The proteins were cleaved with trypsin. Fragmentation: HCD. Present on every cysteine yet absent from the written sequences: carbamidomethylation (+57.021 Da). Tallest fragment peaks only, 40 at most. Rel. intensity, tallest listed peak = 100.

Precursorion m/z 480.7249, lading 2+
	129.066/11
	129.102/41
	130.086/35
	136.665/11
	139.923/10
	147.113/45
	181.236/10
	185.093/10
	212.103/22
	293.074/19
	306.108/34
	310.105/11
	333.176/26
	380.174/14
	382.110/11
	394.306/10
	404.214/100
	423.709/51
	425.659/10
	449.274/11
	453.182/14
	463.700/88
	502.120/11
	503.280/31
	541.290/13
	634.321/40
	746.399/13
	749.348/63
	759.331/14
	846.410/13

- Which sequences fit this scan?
  NPDMVAGEK
Confidence: very strong
Runners-up: n/a

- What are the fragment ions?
  AG internal (129.066), y1-H2O (129.102), y1-NH3 (130.086), y1 (147.113), b2 (212.103), b3-NH3 (310.105), y3 (333.176), y4 (404.214), y8^2 (423.709), y5 (503.280), y6 (634.321), y7 (749.348), y8 (846.410)

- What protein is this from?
  Eukaryotic translation initiation factor 2 subunit 2 (EIF2S2, P20042, Homo sapiens), residues 191 to 199; the same sequence is also encoded elsewhere (other genes: 1).

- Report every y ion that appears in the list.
  y1, y3, y4, y5, y6, y7 and y8.

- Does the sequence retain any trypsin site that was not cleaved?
  None present.

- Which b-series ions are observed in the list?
  b2.